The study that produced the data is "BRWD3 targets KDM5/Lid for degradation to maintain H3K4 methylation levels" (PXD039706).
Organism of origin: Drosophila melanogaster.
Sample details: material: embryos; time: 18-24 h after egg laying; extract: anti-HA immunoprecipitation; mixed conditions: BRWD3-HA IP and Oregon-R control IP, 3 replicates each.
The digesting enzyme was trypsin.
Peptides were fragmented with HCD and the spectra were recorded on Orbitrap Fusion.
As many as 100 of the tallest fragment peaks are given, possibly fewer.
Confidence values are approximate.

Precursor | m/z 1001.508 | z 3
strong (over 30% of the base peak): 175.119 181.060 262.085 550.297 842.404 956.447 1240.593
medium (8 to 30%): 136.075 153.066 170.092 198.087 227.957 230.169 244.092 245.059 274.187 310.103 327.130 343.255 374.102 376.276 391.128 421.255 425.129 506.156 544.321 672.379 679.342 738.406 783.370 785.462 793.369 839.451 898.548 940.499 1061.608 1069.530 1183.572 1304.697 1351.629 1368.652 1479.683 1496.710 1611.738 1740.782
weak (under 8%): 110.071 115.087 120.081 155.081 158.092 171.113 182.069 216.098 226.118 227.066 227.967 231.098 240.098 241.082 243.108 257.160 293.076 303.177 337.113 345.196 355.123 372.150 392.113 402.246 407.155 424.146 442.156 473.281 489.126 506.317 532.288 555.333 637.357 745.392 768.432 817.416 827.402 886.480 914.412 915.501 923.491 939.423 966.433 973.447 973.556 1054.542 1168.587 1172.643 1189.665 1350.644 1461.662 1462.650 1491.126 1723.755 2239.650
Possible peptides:
1. [+229.1629]-IYMTTTNNSDNTLDQYLLQAAVQR 0.99
Modifications: a TMT 6/10/11-plex tag on the N-terminus | Bond coverage: 19 of 23 | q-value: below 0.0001 | Protein's organism: Drosophila melanogaster
Interpreted peaks: y1 175.119, y2 303.177, y3 402.246, y4 473.281, y5 544.321, y6 672.379, y7 785.462, y8 898.548, y9 1061.608, y10 1189.665, y11 1304.697, y21 2+ 1183.572, b1 343.255, b2 506.317, b3 637.357, b4 738.406, b5 839.451, b6 940.499, b7 1054.542, b8 1168.587, y1-NH3 158.092, y7-NH3 768.432, y10-NH3 1172.643, y22-NH3 2+ 1240.593, DQY internal 407.155, immonium Y 136.075, whole tag 230.169